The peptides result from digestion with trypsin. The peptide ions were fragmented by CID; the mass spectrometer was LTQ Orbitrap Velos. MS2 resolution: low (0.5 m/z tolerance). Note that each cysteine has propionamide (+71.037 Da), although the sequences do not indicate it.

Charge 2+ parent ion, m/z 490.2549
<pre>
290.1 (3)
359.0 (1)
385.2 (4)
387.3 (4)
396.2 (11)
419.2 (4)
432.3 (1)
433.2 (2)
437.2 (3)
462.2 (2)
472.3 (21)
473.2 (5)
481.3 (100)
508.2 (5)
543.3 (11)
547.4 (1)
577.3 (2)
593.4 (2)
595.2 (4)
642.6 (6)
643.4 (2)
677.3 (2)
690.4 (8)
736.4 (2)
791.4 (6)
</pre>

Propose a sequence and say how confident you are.
GMTFASPLR (confidence 0.99)

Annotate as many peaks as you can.
385.2 (y3 +PLR), 472.3 (y4 +S), 543.3 (y5 +A), 690.4 (y6 +F), 791.4 (y7 +T), 396.2 (y7²⁺), 290.1 (b3 +GMT), 437.2 (b4 +F), 508.2 (b5 +A), 595.2 (b6 +S), 387.3 (y7-H2O²⁺), 419.2 (b4-H2O), 481.3 (precursor-H2O²⁺), 473.2 (y4 13C)

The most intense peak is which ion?
m/z 481.3 is labelled precursor-H2O²⁺, which refers to the whole peptide after loss of water.

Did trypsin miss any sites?
No.